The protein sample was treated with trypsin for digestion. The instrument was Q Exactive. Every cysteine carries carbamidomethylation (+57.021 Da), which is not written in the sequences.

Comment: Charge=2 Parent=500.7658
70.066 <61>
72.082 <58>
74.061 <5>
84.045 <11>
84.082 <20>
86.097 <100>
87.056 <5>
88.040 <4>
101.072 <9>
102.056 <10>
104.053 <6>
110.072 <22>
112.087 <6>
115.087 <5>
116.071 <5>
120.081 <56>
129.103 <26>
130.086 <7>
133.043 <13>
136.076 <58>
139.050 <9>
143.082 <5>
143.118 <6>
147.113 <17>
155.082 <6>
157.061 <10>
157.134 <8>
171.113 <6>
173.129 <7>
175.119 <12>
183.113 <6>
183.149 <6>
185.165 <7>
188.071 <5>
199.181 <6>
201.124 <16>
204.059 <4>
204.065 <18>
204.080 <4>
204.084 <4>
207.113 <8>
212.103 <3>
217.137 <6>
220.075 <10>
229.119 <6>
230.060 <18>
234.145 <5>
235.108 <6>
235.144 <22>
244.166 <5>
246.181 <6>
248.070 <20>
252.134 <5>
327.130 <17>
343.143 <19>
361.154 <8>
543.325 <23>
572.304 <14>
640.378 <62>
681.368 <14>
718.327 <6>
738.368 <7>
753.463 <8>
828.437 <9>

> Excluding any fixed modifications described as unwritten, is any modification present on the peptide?
Modifications to report: none.

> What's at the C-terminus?
Arginine [R].

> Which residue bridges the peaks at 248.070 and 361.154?
Gap of 113.084 observed, consistent with residue mass 113.084 for leucine or isoleucine (L/I).

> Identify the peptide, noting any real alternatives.
CSLPPLTGR
Estimated confidence: 99%

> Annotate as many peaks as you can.
175.119,y1
543.325,y5
640.378,y6
753.463,y7
248.070,b2
361.154,b3
230.060,b2-H2O
343.143,b3-H2O
133.043,a1
220.075,a2
70.066,immonium P
74.061,immonium T
86.097,immonium L/I
112.087,immonium R-NH3

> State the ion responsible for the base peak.
At m/z 86.097: immonium L/I, corresponding to the immonium ion of leucine or isoleucine.

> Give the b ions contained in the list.
b2 and b3.

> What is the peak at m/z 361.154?
m/z: 361.154 | Ion: b3 | Description: the first 3 residues (CSL), charge 1+